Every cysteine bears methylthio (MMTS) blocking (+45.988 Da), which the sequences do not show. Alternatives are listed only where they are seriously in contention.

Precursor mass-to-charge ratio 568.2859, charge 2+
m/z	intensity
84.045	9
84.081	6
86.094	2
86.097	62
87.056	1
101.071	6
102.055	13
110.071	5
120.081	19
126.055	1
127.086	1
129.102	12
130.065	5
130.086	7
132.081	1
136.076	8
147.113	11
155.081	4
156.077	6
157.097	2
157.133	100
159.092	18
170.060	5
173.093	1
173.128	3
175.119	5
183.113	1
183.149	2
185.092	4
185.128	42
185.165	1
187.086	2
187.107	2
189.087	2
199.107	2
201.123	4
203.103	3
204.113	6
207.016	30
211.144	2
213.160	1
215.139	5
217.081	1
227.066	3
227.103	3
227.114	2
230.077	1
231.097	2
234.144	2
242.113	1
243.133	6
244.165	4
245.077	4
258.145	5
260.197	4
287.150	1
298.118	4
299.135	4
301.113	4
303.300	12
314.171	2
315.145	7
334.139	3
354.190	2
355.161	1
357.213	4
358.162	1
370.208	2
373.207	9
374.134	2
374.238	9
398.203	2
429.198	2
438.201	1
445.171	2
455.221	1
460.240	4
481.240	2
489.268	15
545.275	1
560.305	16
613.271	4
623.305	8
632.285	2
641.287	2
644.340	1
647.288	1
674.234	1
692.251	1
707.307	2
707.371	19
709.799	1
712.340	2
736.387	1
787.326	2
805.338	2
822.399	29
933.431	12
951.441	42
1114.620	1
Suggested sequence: ALEDFADNIK, high
Mods: none
Elemental formula: C50H78N12O18
Backbone bonds with an ion: 8 of 9
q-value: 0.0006
Measured neutral mass: 1134.557 Da
Peak assignments: 157.133: a(2), 86.097: Imm-L/I, 185.128: b(2), 951.441: y(8), 822.399: y(7), 120.081: Imm-F, 707.371: y(6), 560.305: y(5), 489.268: y(4), 102.055: Imm-E, 933.431: y(8)-H2O, 129.102: y(1)-H2O, 147.113: y(1), 84.045: Imm-E-H2O, 374.238: y(3), 130.086: y(1)-NH3, 84.081: Imm-K-NH3, 243.133: internal-LE, 215.139: internal-LE-CO, 245.077: internal-ED, 260.197: y(2), 301.113: internal-ADN, 357.213: y(3)-NH3, 334.139: internal-DFA, 227.066: internal-ED-H2O, 314.171: b(3), 429.198: b(4), 354.190: y(6) 2+, 358.162: internal-LED, 217.081: internal-ED-CO, 87.056: Imm-N, 230.077: internal-DN

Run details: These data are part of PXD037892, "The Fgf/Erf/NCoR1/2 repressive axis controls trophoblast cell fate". organism=Mus musculus. Conditions of this sample: strain: TSGFP trophoblast stem cell line; material: trophoblast stem cells; genotype: Tbl1x-3xFlag overexpression; treatment: PD0325901; dose: 3 µM; extract: anti-FLAG co-immunoprecipitation of nuclear extract, on-bead digest; method: Q Exactive HF. The sample was digested using trypsin. The peptide ions were fragmented by HCD.